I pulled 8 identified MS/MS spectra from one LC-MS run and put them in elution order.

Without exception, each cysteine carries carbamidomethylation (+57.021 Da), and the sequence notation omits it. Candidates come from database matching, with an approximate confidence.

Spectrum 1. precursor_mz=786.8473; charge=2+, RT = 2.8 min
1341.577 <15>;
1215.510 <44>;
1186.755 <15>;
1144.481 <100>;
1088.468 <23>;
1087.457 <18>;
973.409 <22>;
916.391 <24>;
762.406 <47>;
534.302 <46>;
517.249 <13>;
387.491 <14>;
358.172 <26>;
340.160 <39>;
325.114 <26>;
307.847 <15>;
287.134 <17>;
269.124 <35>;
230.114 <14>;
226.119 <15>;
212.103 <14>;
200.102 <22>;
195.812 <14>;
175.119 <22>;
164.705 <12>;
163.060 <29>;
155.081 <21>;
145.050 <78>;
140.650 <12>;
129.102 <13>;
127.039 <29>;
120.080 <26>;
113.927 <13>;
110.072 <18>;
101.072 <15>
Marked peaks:
| m/z | ion |
|---|---|
| 1144.481 | y18 |
| 1215.510 | y19 |
| 340.160 | b5-H2O |
| 269.124 | b4-H2O |
| 358.172 | b5 |
| 916.391 | y14 |
| 1088.468 | y17 isotope |
| 973.409 | y15 |
| 200.102 | b3 |
| 175.119 | y1 |
| 1087.457 | y17 |
| 287.134 | b4 |
| 101.072 | a2 |
| 230.114 | int. AAS |
| 212.103 | int. AAS-H2O |
| 517.249 | y7 |
Ranked matches:
* GAASAAGGGGGGGGGGGGGGGGGR (90%)

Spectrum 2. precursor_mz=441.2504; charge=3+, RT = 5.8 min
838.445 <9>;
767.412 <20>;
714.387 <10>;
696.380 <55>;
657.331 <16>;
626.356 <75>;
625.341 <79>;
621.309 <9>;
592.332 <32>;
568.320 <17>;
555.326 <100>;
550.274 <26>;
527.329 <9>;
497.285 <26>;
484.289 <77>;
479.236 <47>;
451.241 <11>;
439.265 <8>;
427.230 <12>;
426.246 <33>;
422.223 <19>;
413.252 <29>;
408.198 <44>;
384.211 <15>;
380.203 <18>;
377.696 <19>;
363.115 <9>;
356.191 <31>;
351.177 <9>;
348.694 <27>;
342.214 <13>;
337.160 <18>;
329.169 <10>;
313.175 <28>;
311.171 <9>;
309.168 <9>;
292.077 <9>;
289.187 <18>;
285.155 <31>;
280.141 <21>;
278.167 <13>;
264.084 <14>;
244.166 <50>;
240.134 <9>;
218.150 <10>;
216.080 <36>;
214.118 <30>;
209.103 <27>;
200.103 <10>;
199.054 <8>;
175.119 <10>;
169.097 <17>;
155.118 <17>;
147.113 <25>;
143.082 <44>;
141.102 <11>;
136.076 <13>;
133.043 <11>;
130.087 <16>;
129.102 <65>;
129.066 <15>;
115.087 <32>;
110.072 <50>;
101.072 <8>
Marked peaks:
| m/z | ion |
|---|---|
| 555.326 | b7 |
| 625.341 | y7 |
| 484.289 | b6 |
| 626.356 | b8 |
| 129.102 | y1-H2O |
| 696.380 | y8 |
| 110.072 | imm(H) |
| 143.082 | int. AA |
| 426.246 | y4 |
| 115.087 | int. AA-CO |
| 285.155 | int. AAAA |
| 214.118 | int. AAA |
| 413.252 | b5 |
| 313.175 | y7 2+ |
| 348.694 | y8 2+ |
| 209.103 | int. AH |
| 497.285 | y5 |
| 147.113 | y1 |
| 280.141 | int. AAH |
| 767.412 | y9 |
| 337.160 | int. GAAH |
| 289.187 | y3 |
| 568.320 | y6 |
| 130.087 | y1-NH3 |
| 129.066 | int. AG |
| 384.211 | y9 2+ |
| 278.167 | b7 2+ |
| 342.214 | b4 |
| 218.150 | y2 |
| 200.103 | int. AAG |
| 351.177 | int. AAHA |
| 527.329 | a7 |
| 101.072 | int. AG-CO |
Ranked matches:
* KAAAAAAAAGAAHAAK (99%)

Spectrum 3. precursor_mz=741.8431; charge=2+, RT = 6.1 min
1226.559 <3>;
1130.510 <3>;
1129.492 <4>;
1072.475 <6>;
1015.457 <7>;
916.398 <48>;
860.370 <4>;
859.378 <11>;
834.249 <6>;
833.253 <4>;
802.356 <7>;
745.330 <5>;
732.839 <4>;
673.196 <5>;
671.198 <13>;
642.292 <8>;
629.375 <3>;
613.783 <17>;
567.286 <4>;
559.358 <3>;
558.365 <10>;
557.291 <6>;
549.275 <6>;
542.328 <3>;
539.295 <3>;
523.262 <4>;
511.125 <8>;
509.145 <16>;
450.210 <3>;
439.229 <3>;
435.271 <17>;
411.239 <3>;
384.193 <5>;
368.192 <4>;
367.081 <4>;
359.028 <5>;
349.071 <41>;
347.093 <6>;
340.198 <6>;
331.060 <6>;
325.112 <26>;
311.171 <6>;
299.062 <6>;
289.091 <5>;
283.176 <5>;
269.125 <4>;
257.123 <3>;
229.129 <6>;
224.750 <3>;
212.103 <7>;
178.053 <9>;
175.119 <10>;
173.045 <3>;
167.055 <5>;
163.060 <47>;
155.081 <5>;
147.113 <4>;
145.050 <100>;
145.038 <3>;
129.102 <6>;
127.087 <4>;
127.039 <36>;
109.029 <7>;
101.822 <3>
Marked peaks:
| m/z | ion |
|---|---|
| 916.398 | y14 |
| 613.783 | y18 2+ |
| 859.378 | y13 |
| 175.119 | y1 |
| 642.292 | y19 2+ |
| 1015.457 | y15 |
| 802.356 | y12 |
| 212.103 | int. GPG |
| 229.129 | a4 |
| 1072.475 | y16 |
| 311.171 | int. PGGV |
| 549.275 | b8-H2O |
| 745.330 | y11 |
| 1129.492 | y17 |
| 732.839 | prec-H2O 2+ |
| 269.125 | int. GPGG |
| 368.192 | int. PGGVG |
| 567.286 | b8 |
| 257.123 | b4 |
| 539.295 | a8 |
| 1226.559 | y18 |
| 450.210 | b7-H2O |
Ranked matches:
* AGAGPGGVGGGGGGGGGGGGGR (90%)

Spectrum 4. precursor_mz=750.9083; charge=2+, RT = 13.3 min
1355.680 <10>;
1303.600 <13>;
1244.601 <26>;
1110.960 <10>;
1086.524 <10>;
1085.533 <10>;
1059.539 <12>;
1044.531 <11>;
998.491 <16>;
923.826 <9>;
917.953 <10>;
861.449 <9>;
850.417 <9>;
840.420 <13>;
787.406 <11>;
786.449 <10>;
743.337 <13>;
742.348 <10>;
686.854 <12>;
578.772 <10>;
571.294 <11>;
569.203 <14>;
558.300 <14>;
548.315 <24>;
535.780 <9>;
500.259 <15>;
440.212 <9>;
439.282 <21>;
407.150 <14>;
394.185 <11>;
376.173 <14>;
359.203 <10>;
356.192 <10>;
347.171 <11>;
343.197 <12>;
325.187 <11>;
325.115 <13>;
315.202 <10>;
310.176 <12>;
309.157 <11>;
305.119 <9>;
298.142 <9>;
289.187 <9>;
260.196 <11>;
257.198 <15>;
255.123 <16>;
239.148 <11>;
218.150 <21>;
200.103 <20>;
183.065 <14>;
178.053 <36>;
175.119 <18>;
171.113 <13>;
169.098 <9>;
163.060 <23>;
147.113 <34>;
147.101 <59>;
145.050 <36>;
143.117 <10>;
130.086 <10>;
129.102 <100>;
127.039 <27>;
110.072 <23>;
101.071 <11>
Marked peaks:
| m/z | ion |
|---|---|
| 129.102 | y1-H2O |
| 147.113 | y1 |
| 1244.601 | y14 |
| 218.150 | y2 |
| 500.259 | b10 2+ |
| 257.198 | b2 |
| 840.420 | b8-NH3 |
| 343.197 | y4-NH3 |
| 686.854 | y15 2+ |
| 571.294 | b12 2+ |
| 1044.531 | y12 |
| 786.449 | y10 |
| 1355.680 | y15-NH3 |
| 130.086 | y1-NH3 |
| 578.772 | y13-NH3 2+ |
| 535.780 | b11 2+ |
| 289.187 | y3 |
Ranked matches:
* KKAEEEAAAAAAAAAK (99%)

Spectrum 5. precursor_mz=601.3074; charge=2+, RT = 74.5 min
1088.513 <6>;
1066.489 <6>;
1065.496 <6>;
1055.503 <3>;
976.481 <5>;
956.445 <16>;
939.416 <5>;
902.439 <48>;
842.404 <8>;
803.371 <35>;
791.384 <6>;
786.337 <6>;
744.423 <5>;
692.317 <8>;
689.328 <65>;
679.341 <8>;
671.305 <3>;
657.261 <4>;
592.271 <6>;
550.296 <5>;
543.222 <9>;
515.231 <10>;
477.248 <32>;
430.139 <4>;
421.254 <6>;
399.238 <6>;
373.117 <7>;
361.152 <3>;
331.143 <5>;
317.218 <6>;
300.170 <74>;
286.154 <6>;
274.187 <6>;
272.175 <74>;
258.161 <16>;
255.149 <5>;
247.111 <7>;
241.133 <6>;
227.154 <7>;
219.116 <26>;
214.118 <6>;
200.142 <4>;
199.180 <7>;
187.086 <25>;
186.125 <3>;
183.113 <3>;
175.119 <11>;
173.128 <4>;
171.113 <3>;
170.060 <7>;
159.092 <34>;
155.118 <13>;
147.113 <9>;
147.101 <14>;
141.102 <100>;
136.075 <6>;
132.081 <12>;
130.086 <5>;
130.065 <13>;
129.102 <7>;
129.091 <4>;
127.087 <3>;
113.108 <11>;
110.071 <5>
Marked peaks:
| m/z | ion |
|---|---|
| 300.170 | b2 |
| 272.175 | a2 |
| 689.328 | y6 |
| 902.439 | y8 |
| 803.371 | y7 |
| 159.092 | imm(W) |
| 477.248 | y4 |
| 258.161 | int. WV-CO |
| 147.113 | y1 |
| 543.222 | int. PDCGL |
| 129.102 | y1-H2O |
| 373.117 | int. PDC |
| 592.271 | y5 |
| 214.118 | int. VN |
| 286.154 | int. WV |
| 786.337 | y7-NH3 |
| 317.218 | y3 |
| 399.238 | b3 |
| 1088.513 | y9 |
| 331.143 | int. CGL |
| 130.086 | y1-NH3 |
| 430.139 | int. PDCG |
| 1055.503 | b9 |
| 171.113 | int. GL |
| 186.125 | int. VN-CO |
Ranked matches:
* IWVNPDCGLK (99%)
Likely also present: M(ox)VNYEEFVR/2 at m/z 601.78, with y1 175.119, b2 247.111, y2 274.187, b3 361.152, y3 421.254, y4 550.296, y5 679.341, y6 842.404, y7 956.445

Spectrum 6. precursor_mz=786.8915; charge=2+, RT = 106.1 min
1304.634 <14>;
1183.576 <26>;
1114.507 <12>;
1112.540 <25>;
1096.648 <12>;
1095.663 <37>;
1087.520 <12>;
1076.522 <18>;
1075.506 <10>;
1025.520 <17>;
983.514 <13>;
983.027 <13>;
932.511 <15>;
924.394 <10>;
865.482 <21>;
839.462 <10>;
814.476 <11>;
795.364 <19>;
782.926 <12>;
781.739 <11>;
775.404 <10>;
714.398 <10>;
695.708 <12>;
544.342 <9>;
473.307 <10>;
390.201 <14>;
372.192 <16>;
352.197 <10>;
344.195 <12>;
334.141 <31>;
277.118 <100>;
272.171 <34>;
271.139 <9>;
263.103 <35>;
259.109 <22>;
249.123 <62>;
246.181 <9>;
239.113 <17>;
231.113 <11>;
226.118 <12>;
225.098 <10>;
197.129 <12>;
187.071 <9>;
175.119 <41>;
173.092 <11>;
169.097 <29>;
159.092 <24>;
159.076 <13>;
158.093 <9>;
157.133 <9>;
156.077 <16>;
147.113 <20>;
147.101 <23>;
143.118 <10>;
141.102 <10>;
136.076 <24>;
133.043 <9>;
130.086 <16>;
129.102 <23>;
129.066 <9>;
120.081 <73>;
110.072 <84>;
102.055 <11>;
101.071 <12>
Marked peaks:
| m/z | ion |
|---|---|
| 277.118 | b2 |
| 120.081 | imm(F) |
| 249.123 | a2 |
| 1183.576 | y11 |
| 1112.540 | y10 |
| 136.076 | imm(Y) |
| 129.102 | y1-H2O |
| 259.109 | b2-H2O |
| 865.482 | y8 |
| 147.113 | y1 |
| 1025.520 | y9 |
| 372.192 | b3-H2O |
| 130.086 | y1-NH3 |
| 390.201 | b3 |
| 102.055 | a1 |
| 473.307 | y4 |
| 246.181 | y2 |
| 544.342 | y5 |
| 133.043 | imm(C(cam)) |
Ranked matches:
* EFIASCGTYANLVK (99%)

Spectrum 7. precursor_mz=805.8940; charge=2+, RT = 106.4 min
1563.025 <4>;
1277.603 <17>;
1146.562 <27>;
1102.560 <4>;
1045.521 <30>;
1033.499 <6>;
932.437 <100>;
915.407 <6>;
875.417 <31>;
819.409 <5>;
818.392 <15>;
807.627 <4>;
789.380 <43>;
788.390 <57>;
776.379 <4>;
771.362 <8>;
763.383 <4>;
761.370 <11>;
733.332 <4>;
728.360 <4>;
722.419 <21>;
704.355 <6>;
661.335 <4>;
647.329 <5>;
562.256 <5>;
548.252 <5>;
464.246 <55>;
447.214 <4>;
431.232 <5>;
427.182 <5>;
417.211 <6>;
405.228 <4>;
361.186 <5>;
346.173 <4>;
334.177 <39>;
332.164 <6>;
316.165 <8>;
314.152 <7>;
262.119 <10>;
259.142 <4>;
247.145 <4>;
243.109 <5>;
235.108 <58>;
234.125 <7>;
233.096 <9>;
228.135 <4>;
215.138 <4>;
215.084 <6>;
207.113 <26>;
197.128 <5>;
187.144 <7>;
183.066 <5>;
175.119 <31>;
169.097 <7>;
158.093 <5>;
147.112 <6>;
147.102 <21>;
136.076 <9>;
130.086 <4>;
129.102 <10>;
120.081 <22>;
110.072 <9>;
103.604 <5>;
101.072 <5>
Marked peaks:
| m/z | ion |
|---|---|
| 932.437 | y12 |
| 235.108 | b2 |
| 334.177 | b3 |
| 875.417 | y11 |
| 175.119 | y1 |
| 1045.521 | y13 |
| 1146.562 | y14 |
| 207.113 | a2 |
| 120.081 | imm(F) |
| 1277.603 | y15 |
| 818.392 | y10 |
| 761.370 | y9 |
| 233.096 | int. MT |
| 316.165 | b3-H2O |
| 187.144 | int. TL-CO |
| 314.152 | int. VMT-H2O |
| 704.355 | y8 |
| 215.084 | int. MT-H2O |
| 332.164 | int. VMT |
| 915.407 | y12-NH3 |
| 243.109 | int. GGGA |
| 647.329 | y7 |
| 548.252 | b5-H2O |
| 158.093 | y1-NH3 |
| 197.128 | int. TL-H2O |
| 215.138 | int. TL |
| 661.335 | b6-H2O |
| 247.145 | int. FV |
| 228.135 | int. LGG |
| 405.228 | y3 |
Ranked matches:
* SFVMTLGGGGGGGGAMVR (99%)

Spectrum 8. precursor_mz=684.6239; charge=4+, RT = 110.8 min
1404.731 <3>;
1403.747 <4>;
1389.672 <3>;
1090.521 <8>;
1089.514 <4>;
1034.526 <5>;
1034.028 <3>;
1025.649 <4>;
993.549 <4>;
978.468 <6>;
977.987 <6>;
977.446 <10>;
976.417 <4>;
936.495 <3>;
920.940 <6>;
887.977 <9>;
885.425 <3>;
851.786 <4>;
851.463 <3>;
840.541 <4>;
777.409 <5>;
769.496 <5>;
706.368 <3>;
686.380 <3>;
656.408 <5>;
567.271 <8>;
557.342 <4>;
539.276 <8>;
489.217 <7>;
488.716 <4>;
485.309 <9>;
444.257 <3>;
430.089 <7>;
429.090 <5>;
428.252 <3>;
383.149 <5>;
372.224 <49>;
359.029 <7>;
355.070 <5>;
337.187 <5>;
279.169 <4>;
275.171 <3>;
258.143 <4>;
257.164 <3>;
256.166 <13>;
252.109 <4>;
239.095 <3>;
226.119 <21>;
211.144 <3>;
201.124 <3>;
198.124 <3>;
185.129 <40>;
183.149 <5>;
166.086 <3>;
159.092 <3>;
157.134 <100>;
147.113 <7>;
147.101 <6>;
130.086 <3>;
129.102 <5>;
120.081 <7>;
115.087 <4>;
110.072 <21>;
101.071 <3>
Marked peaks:
| m/z | ion |
|---|---|
| 157.134 | a2 |
| 372.224 | y3 |
| 185.129 | b2 |
| 110.072 | imm(H) |
| 226.119 | int. PQ |
| 256.166 | b3 |
| 887.977 | y16 2+ |
| 485.309 | y4 |
| 147.113 | y1 |
| 129.102 | y1-H2O |
| 383.149 | int. MNH |
| 183.149 | int. PI-CO |
| 252.109 | int. NH |
| 258.143 | y2-NH3 |
| 211.144 | int. PI |
| 275.171 | y2 |
| 198.124 | int. PQ-CO |
| 101.071 | imm(Q) |
| 428.252 | int. SVQI |
| 130.086 | y1-NH3 |
Ranked matches:
* AIAIMNHPIPNTDNAHSVQIILPQK (90%)

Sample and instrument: The sample is from Chlamydomonas reinhardtii. Sample conditions: strain: 21gr (CC-1690, mt+); genotype: wild type; material: cilia. The proteins were cleaved with trypsin. The spectra come from Q Exactive HF, and fragmentation was by HCD.